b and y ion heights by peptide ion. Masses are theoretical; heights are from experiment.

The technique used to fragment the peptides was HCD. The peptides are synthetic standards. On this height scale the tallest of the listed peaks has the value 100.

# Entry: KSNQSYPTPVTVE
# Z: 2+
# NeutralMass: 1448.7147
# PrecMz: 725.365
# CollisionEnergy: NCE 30
m/z (Th)|int|annotation
148.060|29|y1
216.134|1|b2
247.129|47|y2
330.177|2|b3
348.177|21|y3
453.719|5|b8^2
458.236|4|b4
502.246|15|b9^2
544.298|36|y5
545.268|10|b5
551.780|6|b10^2
602.304|15|b11^2
645.345|2|y6
651.838|3|b12^2
708.331|51|b6
742.398|12|y7
805.384|4|b7
905.461|2|y8
906.432|100|b8
1102.553|43|b10
1203.600|22|b11

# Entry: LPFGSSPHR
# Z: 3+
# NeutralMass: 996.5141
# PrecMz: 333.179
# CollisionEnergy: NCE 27
m/z (Th)|int|annotation
175.119|22|y1
205.119|27|y3^2
211.144|6|b2
248.635|11|y4^2
292.151|6|y5^2
312.178|20|y2
320.662|34|y6^2
394.196|55|y7^2
409.231|61|y3
442.722|23|y8^2
496.263|22|y4
583.295|31|y5
640.316|100|y6
787.385|39|y7

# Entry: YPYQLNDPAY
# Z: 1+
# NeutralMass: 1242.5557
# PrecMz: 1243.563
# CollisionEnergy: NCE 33
m/z (Th)|int|annotation
182.081|3|y1
253.118|6|y2
261.123|100|b2
350.171|64|y3
424.187|47|b3
465.198|12|y4
552.245|100|b4
579.241|3|y5
665.329|28|b5
692.325|2|y6
779.372|19|b6
820.384|2|y7
894.399|65|b7
1062.489|4|b9
1080.500|3|y9

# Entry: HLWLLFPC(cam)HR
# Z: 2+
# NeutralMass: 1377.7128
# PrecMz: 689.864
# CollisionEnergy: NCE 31
m/z (Th)|int|annotation
175.119|12|y1
251.150|70|b2
437.230|17|b3
550.314|13|b4
569.261|29|y4
663.398|7|b5
716.330|25|y5
810.466|3|b6
829.414|31|y6
942.498|38|y7
1128.577|100|y8
1241.661|15|y9

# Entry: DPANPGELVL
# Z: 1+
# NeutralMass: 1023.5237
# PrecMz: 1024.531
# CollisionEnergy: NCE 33
m/z (Th)|int|annotation
213.087|13|b2
231.170|2|y2
284.124|100|b3
398.167|72|b4
495.220|5|b5
552.241|7|b6
627.371|52|y6
681.284|23|b7
741.414|2|y7
794.368|20|b8
893.436|7|b9

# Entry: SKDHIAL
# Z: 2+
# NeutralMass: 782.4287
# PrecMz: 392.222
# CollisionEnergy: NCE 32
m/z (Th)|int|annotation
132.102|43|y1
203.139|33|y2
216.134|5|b2
234.614|10|b4^2
291.156|13|b5^2
326.674|8|b6^2
331.161|4|b3
348.706|2|y6^2
453.282|3|y4
468.220|100|b4
568.309|5|y5
581.304|17|b5
652.341|9|b6
696.404|2|y6

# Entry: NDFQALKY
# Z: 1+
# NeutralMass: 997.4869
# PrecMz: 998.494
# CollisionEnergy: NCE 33
m/z (Th)|int|annotation
230.077|39|b2
310.176|32|y2
377.146|61|b3
423.260|9|y3
494.297|15|y4
505.204|46|b4
576.241|100|b5
689.325|12|b6
769.424|8|y6

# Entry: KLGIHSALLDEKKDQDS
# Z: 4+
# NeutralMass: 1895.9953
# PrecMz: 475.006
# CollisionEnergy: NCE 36
m/z (Th)|int|annotation
106.050|100|y1
221.077|43|y2
242.186|13|b2
275.179|37|b5^2
299.208|4|b3
318.695|30|b6^2
349.135|9|y3
354.214|43|b7^2
360.680|20|y6^2
410.756|57|b8^2
412.292|22|b4
425.201|78|y7^2
467.298|15|b9^2
482.715|11|y8^2
495.911|26|y13^3
516.963|9|b14^3
524.811|37|b10^2
533.606|7|y14^3
539.257|20|y9^2
549.351|9|b5
552.613|26|y15^3
589.332|11|b11^2
590.307|43|y16^3
592.257|41|y5
595.799|24|y10^2
631.317|22|y11^2
674.833|48|y12^2
707.420|20|b7
720.352|17|y6
743.363|13|y13^2
820.504|22|b8
849.395|7|y7
964.422|13|y8
1077.506|11|y9

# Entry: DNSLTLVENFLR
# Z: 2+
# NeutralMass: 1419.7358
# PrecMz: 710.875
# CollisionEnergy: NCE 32
m/z (Th)|int|annotation
175.119|16|y1
230.077|41|b2
288.203|7|y2
317.109|40|b3
435.271|4|y3
531.241|7|b5
549.314|23|y4
644.325|2|b6
678.357|51|y5
777.425|76|y6
890.509|55|y7
991.557|100|y8
1104.641|19|y9
1191.673|17|y10

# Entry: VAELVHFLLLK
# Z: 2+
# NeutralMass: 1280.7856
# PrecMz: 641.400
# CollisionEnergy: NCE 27
m/z (Th)|int|annotation
147.113|55|y1
171.113|55|b2
260.197|50|y2
300.155|64|b3
373.281|24|y3
385.750|6|y6^2
413.239|42|b4
486.365|15|y4
491.826|21|y8^2
512.308|22|b5
556.347|89|y9^2
591.866|73|y10^2
633.433|27|y5
649.367|18|b6
770.492|100|y6
796.435|18|b7
869.561|54|y7
909.519|37|b8
982.645|30|y8
1022.603|62|b9
1111.687|40|y9
1135.687|22|b10
1182.724|10|y10

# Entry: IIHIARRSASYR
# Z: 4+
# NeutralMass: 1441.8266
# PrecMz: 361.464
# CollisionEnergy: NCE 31
m/z (Th)|int|annotation
175.119|8|y1
338.182|1|y2
360.540|5|y9^3
370.196|2|y6^2
406.227|100|y10^3
425.214|2|y3
443.921|95|y11^3
483.765|3|y8^2
496.251|2|y4
540.307|6|y9^2
583.283|4|y5
608.837|2|y10^2

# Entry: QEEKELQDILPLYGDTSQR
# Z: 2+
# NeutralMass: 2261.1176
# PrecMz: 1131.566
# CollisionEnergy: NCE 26
m/z (Th)|int|annotation
491.257|29|y4
663.306|21|y6
757.373|7|b6
826.369|14|y7
885.431|7|b7
1000.458|14|b8
1003.015|14|y17^2
1036.506|100|y9
1113.542|21|b9
1149.590|29|y10
1226.626|29|b10
1262.674|21|y11
1377.701|7|y12

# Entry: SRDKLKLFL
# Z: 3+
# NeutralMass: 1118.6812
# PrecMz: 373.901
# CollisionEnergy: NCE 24
m/z (Th)|int|annotation
132.102|38|y1
244.140|4|b2
279.170|7|y2
300.677|5|b5^2
317.220|3|y5^2
359.167|11|b3
364.724|12|b6^2
381.268|2|y6^2
421.266|20|b7^2
487.262|11|b4
494.801|100|b8^2
520.349|8|y4
600.346|4|b5
633.433|5|y5
728.441|7|b6
841.525|1|b7

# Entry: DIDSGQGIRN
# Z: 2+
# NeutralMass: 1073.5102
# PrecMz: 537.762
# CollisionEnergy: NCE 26
m/z (Th)|int|annotation
133.061|9|y1
229.118|34|b2
289.162|18|y2
344.145|16|b3
366.193|1|y7^2
402.246|4|y3
423.707|5|y8^2
431.177|5|b4
459.267|25|y4
471.736|1|b9^2
480.249|1|y9^2
488.199|2|b5
587.326|9|y5
616.257|2|b6
644.347|25|y6
673.279|3|b7
731.379|36|y7
786.363|2|b8
846.406|100|y8
942.464|6|b9